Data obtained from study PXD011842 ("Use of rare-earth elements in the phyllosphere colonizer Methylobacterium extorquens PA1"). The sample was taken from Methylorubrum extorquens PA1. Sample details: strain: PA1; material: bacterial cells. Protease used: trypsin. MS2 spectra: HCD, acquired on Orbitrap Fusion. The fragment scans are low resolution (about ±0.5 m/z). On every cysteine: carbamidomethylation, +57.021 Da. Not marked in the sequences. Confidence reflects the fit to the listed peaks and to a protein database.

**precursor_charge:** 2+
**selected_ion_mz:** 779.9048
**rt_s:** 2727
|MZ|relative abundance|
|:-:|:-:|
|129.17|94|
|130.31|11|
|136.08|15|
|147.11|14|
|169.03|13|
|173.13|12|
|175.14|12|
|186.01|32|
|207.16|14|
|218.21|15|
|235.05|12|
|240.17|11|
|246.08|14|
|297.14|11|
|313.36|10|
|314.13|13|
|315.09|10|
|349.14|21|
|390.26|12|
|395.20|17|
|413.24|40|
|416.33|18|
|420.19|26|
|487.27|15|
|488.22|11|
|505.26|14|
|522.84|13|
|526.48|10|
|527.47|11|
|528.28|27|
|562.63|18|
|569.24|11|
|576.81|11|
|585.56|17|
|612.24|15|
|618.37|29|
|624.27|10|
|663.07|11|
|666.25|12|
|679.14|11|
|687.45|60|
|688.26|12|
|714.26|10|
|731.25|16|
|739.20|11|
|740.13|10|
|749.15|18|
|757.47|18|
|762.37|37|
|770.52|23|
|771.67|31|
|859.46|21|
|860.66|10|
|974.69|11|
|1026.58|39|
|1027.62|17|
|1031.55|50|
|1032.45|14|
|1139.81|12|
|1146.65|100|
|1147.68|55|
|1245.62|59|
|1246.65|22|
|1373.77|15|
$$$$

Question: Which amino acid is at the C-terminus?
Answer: It is arginine (R).

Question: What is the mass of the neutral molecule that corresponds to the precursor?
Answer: 1557.795 Da, found by subtracting 1.00728 from the m/z and multiplying the difference by 2.

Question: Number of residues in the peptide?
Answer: Its length is 15 residues.

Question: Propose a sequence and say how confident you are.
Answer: GQKVDGDQLMAAVAR (high)

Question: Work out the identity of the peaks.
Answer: 169.03 b2-NH3, 175.14 y1, 186.01 b2, 246.08 y2, 297.14 b3-NH3, 314.13 b3, 395.20 b4-H2O, 413.24 b4, 416.33 y4, 487.27 y5, 528.28 b5, 618.37 y6, 687.45 y13^2+, 859.46 y8, 860.66 y8 iso1, 1031.55 y10, 1032.45 y10 iso1, 1146.65 y11, 1147.68 y11 iso1, 1245.62 y12, 1246.65 y12 iso1, 1373.77 y13

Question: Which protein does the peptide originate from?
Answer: Phosphoglucosamine mutase (glmM, A9W9G7), residues 254 to 268.